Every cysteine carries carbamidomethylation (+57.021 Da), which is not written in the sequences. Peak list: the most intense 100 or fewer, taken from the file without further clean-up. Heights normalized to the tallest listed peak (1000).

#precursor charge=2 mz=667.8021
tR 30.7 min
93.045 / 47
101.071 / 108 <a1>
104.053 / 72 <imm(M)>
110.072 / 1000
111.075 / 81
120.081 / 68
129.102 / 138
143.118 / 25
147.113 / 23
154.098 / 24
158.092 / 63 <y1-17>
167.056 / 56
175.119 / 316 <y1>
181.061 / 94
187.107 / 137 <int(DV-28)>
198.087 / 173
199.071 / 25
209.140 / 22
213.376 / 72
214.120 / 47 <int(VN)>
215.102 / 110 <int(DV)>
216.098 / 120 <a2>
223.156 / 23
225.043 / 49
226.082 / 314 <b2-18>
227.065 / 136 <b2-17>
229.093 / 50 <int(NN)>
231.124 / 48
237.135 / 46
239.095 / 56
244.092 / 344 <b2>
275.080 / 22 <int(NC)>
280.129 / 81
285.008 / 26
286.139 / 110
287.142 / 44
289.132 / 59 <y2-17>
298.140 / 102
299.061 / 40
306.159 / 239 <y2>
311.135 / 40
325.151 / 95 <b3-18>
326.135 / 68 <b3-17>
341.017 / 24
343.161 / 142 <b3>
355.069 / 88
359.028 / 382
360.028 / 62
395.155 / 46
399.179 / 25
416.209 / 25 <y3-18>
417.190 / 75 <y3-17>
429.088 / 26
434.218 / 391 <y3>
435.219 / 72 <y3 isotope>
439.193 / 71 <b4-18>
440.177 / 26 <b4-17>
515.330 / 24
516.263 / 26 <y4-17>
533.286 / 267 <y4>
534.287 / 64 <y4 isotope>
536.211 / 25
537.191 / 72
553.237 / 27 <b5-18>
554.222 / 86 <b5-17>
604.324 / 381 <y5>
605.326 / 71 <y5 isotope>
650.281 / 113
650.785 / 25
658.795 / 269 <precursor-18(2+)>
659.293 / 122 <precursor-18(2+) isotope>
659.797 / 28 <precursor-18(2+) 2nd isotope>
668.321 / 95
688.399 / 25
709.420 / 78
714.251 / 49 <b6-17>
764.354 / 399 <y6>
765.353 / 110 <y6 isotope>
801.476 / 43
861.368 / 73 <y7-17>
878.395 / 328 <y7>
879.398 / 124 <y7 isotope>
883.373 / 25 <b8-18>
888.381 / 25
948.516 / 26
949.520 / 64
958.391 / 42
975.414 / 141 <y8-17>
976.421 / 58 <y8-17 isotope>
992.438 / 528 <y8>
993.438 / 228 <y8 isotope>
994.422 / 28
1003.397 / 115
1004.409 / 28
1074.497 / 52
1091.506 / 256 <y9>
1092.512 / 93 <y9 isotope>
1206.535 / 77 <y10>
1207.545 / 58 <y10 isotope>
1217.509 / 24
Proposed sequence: QDVNNCAVQMR
P(correct): 99%
Modifications: only the fixed ones; Theoretical neutral mass: 1333.5867 Da; Share of listed intensity explained: 63%; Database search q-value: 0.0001; From protein: Fibrinogen C-terminal domain-containing protein (DPMN_129865, A0A9D4H1Y3); Position in protein: 201-211; Residues whose order the peaks leave open: none

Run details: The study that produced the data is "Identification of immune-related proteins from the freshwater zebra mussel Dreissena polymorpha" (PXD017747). The origin of the sample is Dreissena polymorpha. The proteins were cleaved with trypsin. What were the spectra measured on? Q Exactive HF.